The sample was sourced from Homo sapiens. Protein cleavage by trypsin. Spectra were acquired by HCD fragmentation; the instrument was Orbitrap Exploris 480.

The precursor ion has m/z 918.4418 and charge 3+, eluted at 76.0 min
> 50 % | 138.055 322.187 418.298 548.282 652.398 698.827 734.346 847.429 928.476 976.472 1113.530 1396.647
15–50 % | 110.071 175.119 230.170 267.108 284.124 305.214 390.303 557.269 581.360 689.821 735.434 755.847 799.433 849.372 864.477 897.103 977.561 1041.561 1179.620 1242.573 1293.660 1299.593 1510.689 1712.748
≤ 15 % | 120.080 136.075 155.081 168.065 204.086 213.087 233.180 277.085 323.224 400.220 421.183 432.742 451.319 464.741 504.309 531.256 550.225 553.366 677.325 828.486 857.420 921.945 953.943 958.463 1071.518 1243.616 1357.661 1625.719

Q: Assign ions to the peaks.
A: [(175.12, "y1"), (322.19, "y2"), (548.28, "y4"), (677.33, "y5"), (734.35, "y6"), (847.43, "y7"), (976.47, "y8"), (1113.53, "y9"), (557.27, "y9^2"), (1242.57, "y10"), (1299.59, "y11"), (1396.65, "y12"), (698.83, "y12^2"), (1510.69, "y13"), (755.85, "y13^2"), (1625.72, "y14"), (1712.75, "y15"), (418.30, "b1"), (581.36, "b2"), (652.40, "b3"), (799.43, "b4"), (928.48, "b5"), (1041.56, "b6"), (1243.62, "b8"), (1357.66, "b9"), (953.94, "b14^2"), (531.26, "y4-NH3"), (958.46, "y8-H2O"), (689.82, "y12-H2O^2"), (735.43, "b4-CH4SO"), (864.48, "b5-CH4SO"), (977.56, "b6-CH4SO"), (1179.62, "b8-CH4SO"), (1293.66, "b9-CH4SO"), (390.30, "a1"), (553.37, "a2"), (897.10, "p-CH4SO^3"), (155.08, "internal-PG"), (267.11, "internal-EH"), (277.09, "internal-M[+15.9949]E"), (284.12, "internal-PGE"), (421.18, "internal-PGEH"), (550.23, "internal-PGEHE"), (110.07, "immonium H"), (120.08, "immonium F"), (136.08, "immonium Y"), (305.21, "whole tag")]

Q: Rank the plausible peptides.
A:
1. [+304.2071]-IYAM[+15.9949]EISDNPGEHELGEPEFR: firm

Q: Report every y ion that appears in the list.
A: y1, y2, y4, y5, y6, y7, y8, y9, y10, y11, y12, y13, y14 and y15.